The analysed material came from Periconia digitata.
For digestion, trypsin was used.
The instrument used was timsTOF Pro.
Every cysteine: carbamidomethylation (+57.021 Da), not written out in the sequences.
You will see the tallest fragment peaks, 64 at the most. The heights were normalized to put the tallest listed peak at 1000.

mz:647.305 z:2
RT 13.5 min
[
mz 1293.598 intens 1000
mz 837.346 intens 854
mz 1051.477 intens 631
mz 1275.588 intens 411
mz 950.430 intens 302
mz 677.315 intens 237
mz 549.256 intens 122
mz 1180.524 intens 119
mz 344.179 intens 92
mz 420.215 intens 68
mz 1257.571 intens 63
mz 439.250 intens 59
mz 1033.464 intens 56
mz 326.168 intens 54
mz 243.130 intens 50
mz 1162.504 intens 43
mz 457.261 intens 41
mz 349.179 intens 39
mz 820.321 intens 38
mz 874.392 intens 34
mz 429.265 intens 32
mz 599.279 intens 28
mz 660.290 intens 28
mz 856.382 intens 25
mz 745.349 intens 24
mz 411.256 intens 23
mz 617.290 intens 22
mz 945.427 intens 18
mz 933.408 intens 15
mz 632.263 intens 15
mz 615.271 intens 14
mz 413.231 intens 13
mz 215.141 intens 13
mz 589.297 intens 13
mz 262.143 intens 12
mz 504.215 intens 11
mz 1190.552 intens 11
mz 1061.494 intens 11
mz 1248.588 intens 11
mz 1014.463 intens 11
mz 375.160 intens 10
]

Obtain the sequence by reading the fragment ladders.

The precursor, m/z 647.305 with charge state 2+, has neutral mass 1292.595 Da.

Here is the y series, read from the C-terminus and starting from water plus a proton (19.018):
y(n) 349.179: +330.161 = an open gap
y(n) 420.215: +71.036 = A
y(n) 549.256: +129.041 = E
y(n) 677.315: +128.059 = Q
y(n) 837.346: +160.031 = C(+57.02)
y(n) 950.430: +113.084 = L/I
y(n) 1051.477: +101.047 = T
y(n) 1180.524: +129.047 = E
Last y -> MH+ (whole peptide): 113.08 = L/I

b series, read from the N-terminus, starting from a proton (1.007):
b2 243.130: +242.123 = perhaps E + L/I, or K + N (order unknown)
b3 344.179: +101.049 = T
b4 457.261: +113.082 = L/I
b5 617.290: +160.029 = C(+57.02)
b6 745.349: +128.059 = Q
b7 874.392: +129.043 = E
b8 945.427: +71.035 = A
MH+ minus water minus the last b ion: 330.17 = an open gap

These singly charged ions give only part of the sequence: LETLCQEA[330.161 Da]. Leu and Ile weigh the same, so both are written L.

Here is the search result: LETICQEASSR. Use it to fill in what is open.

The gap of 330.161 is SSR, calculated 330.165.
Total: 1292.603 Da calculated, 1292.595 Da from the precursor.

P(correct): 99%
Annotated peaks: 1293.60 = p+; 837.35 = y7+; 1051.48 = y9+; 950.43 = y8+; 677.32 = y6+; 549.26 = y5+; 1180.52 = y10+; 344.18 = b3+; 420.22 = y4+; 439.25 = b4-H2O+; 1033.46 = y9-H2O+; 326.17 = b3-H2O+; 243.13 = b2+; 1162.50 = y10-H2O+; 457.26 = b4+; 349.18 = y3+; 820.32 = y7-NH3+; 874.39 = b7+; 429.27 = a4+; 599.28 = b5-H2O+; 660.29 = y6-NH3+; 856.38 = b7-H2O+; 745.35 = b6+; 617.29 = b5+; 945.43 = b8+; 933.41 = y8-NH3+; 215.14 = a2+; 589.30 = a5+